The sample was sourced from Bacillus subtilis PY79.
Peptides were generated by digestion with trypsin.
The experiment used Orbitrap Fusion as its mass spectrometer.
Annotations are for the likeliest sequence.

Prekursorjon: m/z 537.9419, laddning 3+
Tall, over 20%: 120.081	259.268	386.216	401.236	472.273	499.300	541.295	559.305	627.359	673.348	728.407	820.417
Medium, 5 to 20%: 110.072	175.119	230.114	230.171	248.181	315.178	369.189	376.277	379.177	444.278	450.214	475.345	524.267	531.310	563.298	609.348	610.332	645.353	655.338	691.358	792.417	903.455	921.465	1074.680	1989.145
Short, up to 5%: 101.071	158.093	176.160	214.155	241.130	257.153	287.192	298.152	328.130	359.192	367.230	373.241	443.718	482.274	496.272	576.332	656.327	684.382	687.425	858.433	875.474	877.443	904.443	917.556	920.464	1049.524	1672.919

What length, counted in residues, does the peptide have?
The peptide has 13 residues.

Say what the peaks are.
* 175.12 = y1+ +R
* 379.18 = y3+ +GM(ox)
* 450.21 = y4+ +A
* 563.30 = y5+ +L
* 691.36 = y6+ +Q
* 287.19 = b1+ +(tmt)-G
* 401.24 = b2+ +N
* 472.27 = b3+ +A
* 559.31 = b4+ +S
* 673.35 = b5+ +N
* 820.42 = b6+ +F
* 921.47 = b7+ +T
* 1049.52 = b8+ +Q
* 158.09 = y1-NH3+
* 315.18 = y3-CH4SO+
* 386.22 = y4-CH4SO+
* 499.30 = y5-CH4SO+
* 627.36 = y6-CH4SO+
* 728.41 = y7-CH4SO+
* 875.47 = y8-CH4SO+
* 541.30 = b4-H2O+
* 655.34 = b5-H2O+
* 656.33 = b5-NH3+
* 903.46 = b7-H2O+
* 904.44 = b7-NH3+
* 373.24 = a2+
* 444.28 = a3+
* 531.31 = a4+
* 645.35 = a5+
* 792.42 = a6+
* 230.11 = internal-TQ
* 101.07 = immonium Q
* 120.08 = immonium F
* 230.17 = tag ion

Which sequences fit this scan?
(tmt)-GNASNFTQLAGM(ox)R [0.99]

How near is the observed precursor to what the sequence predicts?
The theoretical m/z is 537.9419, which gives an error of +0.1 ppm.